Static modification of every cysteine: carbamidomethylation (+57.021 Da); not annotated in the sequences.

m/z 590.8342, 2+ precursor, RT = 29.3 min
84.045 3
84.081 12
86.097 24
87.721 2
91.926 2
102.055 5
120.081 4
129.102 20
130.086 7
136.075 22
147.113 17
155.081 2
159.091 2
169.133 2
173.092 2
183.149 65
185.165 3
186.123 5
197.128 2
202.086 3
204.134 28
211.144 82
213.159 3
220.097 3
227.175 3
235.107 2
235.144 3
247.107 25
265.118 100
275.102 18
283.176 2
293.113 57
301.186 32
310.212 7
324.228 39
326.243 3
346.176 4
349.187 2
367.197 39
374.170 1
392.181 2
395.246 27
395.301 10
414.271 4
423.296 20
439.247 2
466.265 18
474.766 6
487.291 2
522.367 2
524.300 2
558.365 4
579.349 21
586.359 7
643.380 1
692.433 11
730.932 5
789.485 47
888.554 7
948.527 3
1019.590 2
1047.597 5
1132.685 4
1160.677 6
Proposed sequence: EYVPLLVYGK
Match probability: 0.99
Could also be: nothing close
Mods: none; Intensity explained: 83%; Neutral mass: 1179.654 Da; Order taken from the database: E1-Y2
Ions assigned:
147.113  y(1)
204.134  y(2)
367.197  y(3)
466.265  y(4)
579.349  y(5)
692.433  y(6)
789.485  y(7)
395.246  y(7)++
888.554  y(8)
293.113  b(2)
392.181  b(3)
129.102  y(1)-H2O
130.086  y(1)-NH3
186.123  y(2)-H2O
349.187  y(3)-H2O
275.102  b(2)-H2O
374.170  b(3)-H2O
102.055  a(1)
265.118  a(2)
169.133  VP-CO internal
183.149  PL-CO internal
185.165  LV-CO internal
197.128  VP internal
211.144  PL internal
213.159  LV internal
227.175  LL internal
310.212  VPL internal
324.228  PLL internal
326.243  LLV internal
423.296  VPLL internal
586.359  PLLVY internal
643.380  PLLVYG internal
84.045  immonium E-H2O
84.081  immonium K-NH3
86.097  immonium L/I
136.075  immonium Y

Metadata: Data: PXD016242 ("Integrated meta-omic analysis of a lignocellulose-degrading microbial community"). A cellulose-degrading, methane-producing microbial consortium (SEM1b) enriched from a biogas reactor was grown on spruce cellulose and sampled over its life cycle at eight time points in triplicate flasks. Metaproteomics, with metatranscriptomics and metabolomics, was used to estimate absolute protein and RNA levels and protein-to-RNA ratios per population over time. Sample details: organism: SEM1b microbial consortium (Ruminiclostridium thermocellum, Coprothermobacter proteolyticus, Methanothermobacter thermautotrophicus and others); material: cells from culture; medium: spruce cellulose medium; time: 18 h. Cleaved with trypsin. Run on Q Exactive, fragmented with HCD.